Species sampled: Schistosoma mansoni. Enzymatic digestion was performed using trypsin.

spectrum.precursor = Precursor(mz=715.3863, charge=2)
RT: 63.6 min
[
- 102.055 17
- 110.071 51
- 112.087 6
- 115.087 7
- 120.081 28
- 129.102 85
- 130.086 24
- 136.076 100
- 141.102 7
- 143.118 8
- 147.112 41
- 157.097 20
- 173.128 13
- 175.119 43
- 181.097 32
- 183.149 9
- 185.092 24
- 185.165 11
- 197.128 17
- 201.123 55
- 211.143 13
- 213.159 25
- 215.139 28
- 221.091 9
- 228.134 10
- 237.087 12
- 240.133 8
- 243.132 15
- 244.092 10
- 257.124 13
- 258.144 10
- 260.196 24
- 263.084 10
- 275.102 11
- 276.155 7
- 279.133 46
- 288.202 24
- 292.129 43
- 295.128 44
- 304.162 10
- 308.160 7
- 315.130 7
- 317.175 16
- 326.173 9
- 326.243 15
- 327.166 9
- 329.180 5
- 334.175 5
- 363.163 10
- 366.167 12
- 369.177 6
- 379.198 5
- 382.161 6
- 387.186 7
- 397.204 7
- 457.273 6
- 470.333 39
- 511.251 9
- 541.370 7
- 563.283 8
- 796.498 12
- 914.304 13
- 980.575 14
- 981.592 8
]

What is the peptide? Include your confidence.
YQASPSPSAAPIIK
Confidence: 99%
Runners-up: none found

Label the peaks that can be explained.
immonium Y 136.076 | y1-18 129.102 | b2 292.129 | y1 147.112 | y4 470.333 | y2 260.196 | y1-17 130.086 | y10 980.575 | y8 796.498 | b2-17 275.102 | b3 363.163 | internal PSAA 327.166 | internal PSPSAA 511.251 | internal AAP 240.133 | y5 541.370 | internal SPSP 369.177

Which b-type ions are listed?
b2 and b3.

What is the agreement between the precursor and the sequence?
The computed m/z is 715.3879; the error is therefore -2.3 ppm.